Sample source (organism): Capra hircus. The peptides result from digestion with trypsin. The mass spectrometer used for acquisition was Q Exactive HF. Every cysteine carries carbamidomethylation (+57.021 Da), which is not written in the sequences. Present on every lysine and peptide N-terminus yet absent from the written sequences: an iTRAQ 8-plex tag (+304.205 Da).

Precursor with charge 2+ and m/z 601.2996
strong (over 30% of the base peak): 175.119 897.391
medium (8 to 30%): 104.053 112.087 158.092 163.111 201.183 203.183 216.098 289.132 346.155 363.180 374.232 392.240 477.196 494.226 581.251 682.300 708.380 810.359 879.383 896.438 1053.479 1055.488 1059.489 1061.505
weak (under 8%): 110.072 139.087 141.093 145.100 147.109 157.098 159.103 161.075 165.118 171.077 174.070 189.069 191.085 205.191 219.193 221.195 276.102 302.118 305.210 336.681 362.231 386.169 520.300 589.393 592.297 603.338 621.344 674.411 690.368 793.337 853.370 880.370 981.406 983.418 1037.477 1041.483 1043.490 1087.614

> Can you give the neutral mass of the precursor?
By the relation M = (m/z − 1.00728) × 2, M is 1200.585 Da.

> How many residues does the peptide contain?
It contains 8 residues.

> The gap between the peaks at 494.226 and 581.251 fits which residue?
Spacing 87.025 -> serine (S), residue mass 87.032.

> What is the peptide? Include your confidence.
1. SQTSMGMR: secure

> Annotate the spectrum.
immonium M = 104.053, immonium R-NH3 = 112.087, y1-NH3 = 158.092, y1 = 175.119, int SMG = 276.102, y2-NH3 = 289.132, cleaved tag = 305.210, y3-NH3 = 346.155, y3 = 363.180, b1 = 392.240, y4-NH3 = 477.196, y4 = 494.226, b2 = 520.300, y5 = 581.251, parent-H2O 2+ = 592.297, b3-H2O = 603.338, b3 = 621.344, y6 = 682.300, b4-H2O = 690.368, b4 = 708.380, y7-NH3 = 793.337, y7 = 810.359, b6 = 896.438

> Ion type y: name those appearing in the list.
y1, y3, y4, y5, y6 and y7.

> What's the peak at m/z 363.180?
Peak m/z 363.180 -> y3: the last 3 residues (GMR), charge 1+.

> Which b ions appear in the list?
b1, b2, b3, b4 and b6.